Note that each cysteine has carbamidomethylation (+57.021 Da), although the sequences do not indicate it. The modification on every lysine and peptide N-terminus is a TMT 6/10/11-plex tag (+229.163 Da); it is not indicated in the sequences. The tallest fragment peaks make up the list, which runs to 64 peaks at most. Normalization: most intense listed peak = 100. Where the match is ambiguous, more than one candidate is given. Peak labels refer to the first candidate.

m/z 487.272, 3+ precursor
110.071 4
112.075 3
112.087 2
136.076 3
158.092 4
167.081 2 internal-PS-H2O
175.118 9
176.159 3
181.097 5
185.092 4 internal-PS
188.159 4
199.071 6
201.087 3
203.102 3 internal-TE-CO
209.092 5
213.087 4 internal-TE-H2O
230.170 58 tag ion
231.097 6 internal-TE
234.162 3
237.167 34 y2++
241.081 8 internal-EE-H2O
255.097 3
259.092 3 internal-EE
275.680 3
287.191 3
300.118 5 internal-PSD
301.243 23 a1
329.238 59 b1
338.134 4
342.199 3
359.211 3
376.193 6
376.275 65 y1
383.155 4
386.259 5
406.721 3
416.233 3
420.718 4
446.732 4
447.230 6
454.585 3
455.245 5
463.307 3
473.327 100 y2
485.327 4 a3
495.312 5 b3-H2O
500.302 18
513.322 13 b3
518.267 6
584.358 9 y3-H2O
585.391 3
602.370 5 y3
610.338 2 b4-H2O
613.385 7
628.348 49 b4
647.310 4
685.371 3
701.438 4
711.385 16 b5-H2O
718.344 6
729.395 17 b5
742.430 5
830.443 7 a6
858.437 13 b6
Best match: VPSDTEEPK
Confidence in the match: 0.99
Other contenders: none found
Modifications: only the fixed ones | Chemical formula: C58[13C]8H108N12[15N]2O22 | Explained intensity: 75%

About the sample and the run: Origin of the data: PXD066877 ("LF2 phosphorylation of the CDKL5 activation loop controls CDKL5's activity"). Origin (species): Chlamydomonas reinhardtii. Recorded for this sample: method: TMT 6-plex, Q Exactive Plus. Digest: trypsin. MS2 fragmentation method: HCD.